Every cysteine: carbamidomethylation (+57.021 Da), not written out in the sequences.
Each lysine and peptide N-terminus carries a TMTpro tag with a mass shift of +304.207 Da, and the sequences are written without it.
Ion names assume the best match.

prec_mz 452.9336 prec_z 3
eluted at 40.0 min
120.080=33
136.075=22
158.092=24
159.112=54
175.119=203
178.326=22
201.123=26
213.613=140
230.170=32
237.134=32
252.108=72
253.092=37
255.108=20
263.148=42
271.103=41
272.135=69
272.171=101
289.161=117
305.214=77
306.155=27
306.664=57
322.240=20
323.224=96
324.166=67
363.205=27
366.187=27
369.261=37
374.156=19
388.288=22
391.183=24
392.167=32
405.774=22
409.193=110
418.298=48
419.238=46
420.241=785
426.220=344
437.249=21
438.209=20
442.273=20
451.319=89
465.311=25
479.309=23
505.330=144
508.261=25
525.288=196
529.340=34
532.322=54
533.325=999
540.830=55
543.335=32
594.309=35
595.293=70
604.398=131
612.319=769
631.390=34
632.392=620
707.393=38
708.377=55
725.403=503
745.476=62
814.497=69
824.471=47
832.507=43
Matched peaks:
y1-17: 158.09
y1: 175.12
internal LS: 201.12
y3^2+: 213.61
internal VH: 237.13
internal HN: 252.11
y4^2+: 263.15
y2-17: 272.14
y2: 289.16
cleaved tag: 305.21
internal SVH-18: 306.16
y5^2+: 306.66
internal SVH: 324.17
y6^2+: 363.21
y3-17: 409.19
b1: 420.24
y3: 426.22
internal LSVH: 437.25
internal SVHN: 438.21
a2: 505.33
y4-17: 508.26
y4: 525.29
b2: 533.33
y5-18: 594.31
y5-17: 595.29
a3: 604.40
y5: 612.32
b3: 632.39
y6-18: 707.39
y6-17: 708.38
y6: 725.40
b4: 745.48
b5-18: 814.50
y7: 824.47
b5: 832.51
Candidate: DLVLSVHNR (99%)
PTMs: only the fixed ones
Molecular formula: C53[13C]7H102N16[15N]2O17
Backbone bonds with an ion: 8 of 8
Protein match: Spliceosome associated factor 3, U4/U6 recycling protein (SART3, Q15020)
Protein positions: 362-370
Species: Homo sapiens
Residues whose order the peaks leave open: none

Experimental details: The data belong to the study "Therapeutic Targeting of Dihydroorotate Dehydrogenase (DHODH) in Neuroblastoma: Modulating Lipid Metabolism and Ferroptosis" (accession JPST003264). Sampled organism(s): Homo sapiens. Sample details: strain: SK-N-BE(2)C; material: cells; medium: DMEM with 10% fetal bovine serum; mixed conditions: Regorafenib vs DMSO vehicle, DHODH shRNA knockdown vs LacZ control; fraction: fraction 7. Proteins were digested with trypsin. Precursors were fragmented using HCD; instrument: Orbitrap Fusion Lumos.